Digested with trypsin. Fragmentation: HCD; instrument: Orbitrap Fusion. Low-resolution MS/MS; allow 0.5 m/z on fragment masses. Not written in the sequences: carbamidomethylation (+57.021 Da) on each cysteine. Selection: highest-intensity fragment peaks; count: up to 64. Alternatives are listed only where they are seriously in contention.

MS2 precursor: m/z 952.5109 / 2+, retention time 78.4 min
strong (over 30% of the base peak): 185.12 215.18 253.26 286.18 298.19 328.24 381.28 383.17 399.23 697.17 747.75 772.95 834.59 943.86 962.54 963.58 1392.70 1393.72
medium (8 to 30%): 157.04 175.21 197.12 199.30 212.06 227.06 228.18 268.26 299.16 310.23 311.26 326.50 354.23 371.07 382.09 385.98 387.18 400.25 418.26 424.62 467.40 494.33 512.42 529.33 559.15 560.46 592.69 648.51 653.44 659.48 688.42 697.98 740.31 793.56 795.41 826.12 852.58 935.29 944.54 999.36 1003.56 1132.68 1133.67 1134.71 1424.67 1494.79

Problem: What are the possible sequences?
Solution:
1. LALLTPYGLGASEAEATAR [90%]
2. LALTLPYGLGASEAEATAR [10%]

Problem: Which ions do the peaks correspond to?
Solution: 157.04 [a_2 or y_1-H2O], 175.21 [y_1], 185.12 [b_2], 228.18 [y_2-H2O], 298.19 [b_3], 418.26 [y_4], 494.33 [b_5-H2O], 512.42 [b_5], 529.33 [y_5-H2O or y_11-H2O^2], 648.51 [y_13^2], 697.17 [y_14^2], 747.75 [y_15^2 or y_7], 834.59 [y_8], 943.86 [precursor-H2O^2], 962.54 [y_10], 963.58 [y_10 iso1], 1132.68 [y_12], 1133.67 [y_12 iso1], 1392.70 [y_14], 1393.72 [y_14 iso1]

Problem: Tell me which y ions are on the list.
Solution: y1, y4, y8, y10, y12, y13 and y14.

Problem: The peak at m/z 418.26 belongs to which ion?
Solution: The peak at m/z 418.26 is assigned to y_4, which represents the last 4 residues (ATAR), charge 1+.